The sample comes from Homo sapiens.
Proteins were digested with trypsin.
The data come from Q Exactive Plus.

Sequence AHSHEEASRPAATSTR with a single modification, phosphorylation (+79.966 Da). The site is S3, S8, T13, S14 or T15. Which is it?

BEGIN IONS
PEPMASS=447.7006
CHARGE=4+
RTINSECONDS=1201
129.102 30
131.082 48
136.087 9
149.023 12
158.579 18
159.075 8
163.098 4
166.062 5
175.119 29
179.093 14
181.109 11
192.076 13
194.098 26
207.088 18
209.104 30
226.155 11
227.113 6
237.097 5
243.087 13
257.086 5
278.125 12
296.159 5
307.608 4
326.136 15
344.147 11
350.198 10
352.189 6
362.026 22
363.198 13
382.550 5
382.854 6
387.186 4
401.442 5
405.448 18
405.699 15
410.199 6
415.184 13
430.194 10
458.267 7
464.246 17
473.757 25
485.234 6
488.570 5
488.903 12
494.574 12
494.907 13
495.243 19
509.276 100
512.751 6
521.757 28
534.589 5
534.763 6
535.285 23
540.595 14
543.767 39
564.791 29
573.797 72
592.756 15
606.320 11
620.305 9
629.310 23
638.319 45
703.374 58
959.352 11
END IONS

Judged by y10++ at 509.276, y11++ at 573.797 and y12++ at 638.319, the fit is to S3 and not to S8. y10++ at 509.276, y11++ at 573.797 and y7 at 703.374 will fit S3 but will not fit T13. It is S3, and not S14, that fits y10++ at 509.276, y11++ at 573.797 and y7 at 703.374. The location is S3: AHS[+79.9663]HEEASRPAATSTR.

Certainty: 99%
Annotation: y1 = 175.12; y3 = 363.20; y4 = 464.25; y5 = 535.29; y6 = 606.32; y7 = 703.37; y7++ = 352.19; y9++ = 473.76; y10++ = 509.28; y11++ = 573.80; y12++ = 638.32; b2 = 209.10; b4++ = 257.09; y11-H2O++ = 564.79; y12-H2O++ = 629.31; b3-H3PO4 = 278.13; b4-H3PO4 = 415.18; a2 = 181.11; int AS-CO = 131.08; int AS = 159.08